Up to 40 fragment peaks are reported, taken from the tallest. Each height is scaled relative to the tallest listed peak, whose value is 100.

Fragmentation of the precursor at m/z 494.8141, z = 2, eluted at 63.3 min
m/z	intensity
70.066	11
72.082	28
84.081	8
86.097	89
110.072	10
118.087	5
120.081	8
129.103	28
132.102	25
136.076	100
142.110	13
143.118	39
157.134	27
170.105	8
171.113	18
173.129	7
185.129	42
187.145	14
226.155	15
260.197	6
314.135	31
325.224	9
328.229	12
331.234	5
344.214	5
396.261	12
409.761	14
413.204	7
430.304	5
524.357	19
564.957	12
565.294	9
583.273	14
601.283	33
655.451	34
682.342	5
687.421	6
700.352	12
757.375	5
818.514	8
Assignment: GLYPKVAKI
How sure: 0.99
Monoisotopic mass: 987.6117 Da | Measured neutral mass: 987.614 Da | Order not shown by the fragments: G1-L2, P4-K5
Explained peaks: 132.102: y_1+; 260.197: y_2+; 331.234: y_3+; 430.304: y_4+; 655.451: y_6+; 328.229: y_6++; 818.514: y_7+; 409.761: y_7++; 171.113: b_2+; 143.118: a_2+; 226.155: internal PK; 325.224: internal PKV; 396.261: internal PKVA; 524.357: internal PKVAK; 70.066: imm P; 72.082: imm V; 84.081: imm K-NH3; 86.097: imm L/I; 136.076: imm Y

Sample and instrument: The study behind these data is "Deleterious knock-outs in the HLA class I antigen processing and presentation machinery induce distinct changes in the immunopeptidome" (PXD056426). Sample: Homo sapiens. Sample conditions: strain: HAP1; material: cultured cells; extract: HLA class I immunopeptides (W6/32 immunoprecipitation). Take into account that no protease digestion was applied to these peptides. Which instrument and fragmentation? Q Exactive HF and HCD.